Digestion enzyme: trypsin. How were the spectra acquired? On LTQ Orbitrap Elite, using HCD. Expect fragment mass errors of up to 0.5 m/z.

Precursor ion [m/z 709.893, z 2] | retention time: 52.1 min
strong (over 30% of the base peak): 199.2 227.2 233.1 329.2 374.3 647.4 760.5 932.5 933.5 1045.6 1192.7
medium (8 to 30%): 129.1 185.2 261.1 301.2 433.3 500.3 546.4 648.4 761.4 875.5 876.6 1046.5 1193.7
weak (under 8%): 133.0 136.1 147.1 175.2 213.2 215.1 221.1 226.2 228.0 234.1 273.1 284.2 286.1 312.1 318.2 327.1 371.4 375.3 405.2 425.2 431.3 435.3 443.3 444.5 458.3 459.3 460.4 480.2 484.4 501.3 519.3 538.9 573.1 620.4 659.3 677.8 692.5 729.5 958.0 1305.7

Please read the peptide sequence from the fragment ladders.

For the precursor at m/z 709.893 in charge state 2+, the neutral mass is 1417.771 Da.

y series | from C-terminus | start H2O + H+ (19.018):
y1 175.2: +156.2 = R
y3 329.2: +154.0 = a gap consistent with G + P
y4 443.3: +114.1 = N
y5 500.3: +57.0 = G
y6 647.4: +147.1 = F
y7 760.5: +113.1 = L/I
y8 875.5: +115.0 = D
y9 932.5: +57.0 = G
y10 1045.6: +113.1 = L/I
y11 1192.7: +147.1 = F
y12 1305.7: +113.0 = L/I
Difference between MH+ and the last y ion: 113.1 = L/I

b series | from N-terminus | start H+ (1.007):
b2 227.2: +226.2 = a gap consistent with E + P, or L/I + L/I
b3 374.3: +147.1 = F
b? 659.3: +285.0 = a gap consistent with E + R, or V + W

These steps get as far as LLFLGDLFGN{154.0}R, leaving the gaps open. Leu and Ile weigh the same, so both are written L.

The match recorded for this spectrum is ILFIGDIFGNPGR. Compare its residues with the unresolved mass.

154.0 Da is PG, whose residues add up to 154.074.
Peptide mass: 1417.772 Da (calculated).

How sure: firm
What each peak is: 175.2 y1, 199.2 a2, 215.1 y2-NH3, 227.2 b2, 312.1 y3-NH3, 329.2 y3, 374.3 b3, 375.3 b3 13C, 425.2 y4-H2O, 443.3 y4, 500.3 y5, 501.3 y5 13C, 647.4 y6, 648.4 y6 13C, 659.3 b6, 760.5 y7, 761.4 y7 13C, 875.5 y8, 876.6 y8 13C, 932.5 y9, 933.5 y9 13C, 1045.6 y10, 1046.5 y10 13C, 1192.7 y11, 1193.7 y11 13C, 1305.7 y12